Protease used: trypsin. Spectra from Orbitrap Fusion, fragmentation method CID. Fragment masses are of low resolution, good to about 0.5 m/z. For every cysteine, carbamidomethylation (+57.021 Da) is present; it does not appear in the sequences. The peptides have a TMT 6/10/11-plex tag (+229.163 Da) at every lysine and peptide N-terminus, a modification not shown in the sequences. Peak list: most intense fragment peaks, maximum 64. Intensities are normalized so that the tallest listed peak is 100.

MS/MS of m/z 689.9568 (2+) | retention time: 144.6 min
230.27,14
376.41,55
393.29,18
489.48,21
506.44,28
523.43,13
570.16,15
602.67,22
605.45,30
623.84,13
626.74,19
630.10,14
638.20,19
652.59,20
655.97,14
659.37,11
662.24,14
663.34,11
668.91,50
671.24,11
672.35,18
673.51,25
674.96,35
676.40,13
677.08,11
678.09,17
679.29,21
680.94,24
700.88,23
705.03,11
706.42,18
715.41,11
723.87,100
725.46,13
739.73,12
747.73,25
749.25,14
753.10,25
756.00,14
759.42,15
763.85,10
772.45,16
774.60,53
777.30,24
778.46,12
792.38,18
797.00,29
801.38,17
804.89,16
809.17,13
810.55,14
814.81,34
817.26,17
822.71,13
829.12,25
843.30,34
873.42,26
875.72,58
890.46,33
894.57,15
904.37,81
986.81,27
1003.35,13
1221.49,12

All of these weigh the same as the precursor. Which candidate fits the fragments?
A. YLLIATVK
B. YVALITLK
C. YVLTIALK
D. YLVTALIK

D, i.e. YLVTALIK.

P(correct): 99%
Assignments:
m/z 376.41: y1
m/z 393.29: b1
m/z 489.48: y2
m/z 506.44: b2
m/z 602.67: y3
m/z 605.45: b3
m/z 673.51: y4
m/z 680.94: precursor-H2O²⁺
m/z 706.42: b4
m/z 774.60: y5
m/z 890.46: b6
m/z 986.81: y7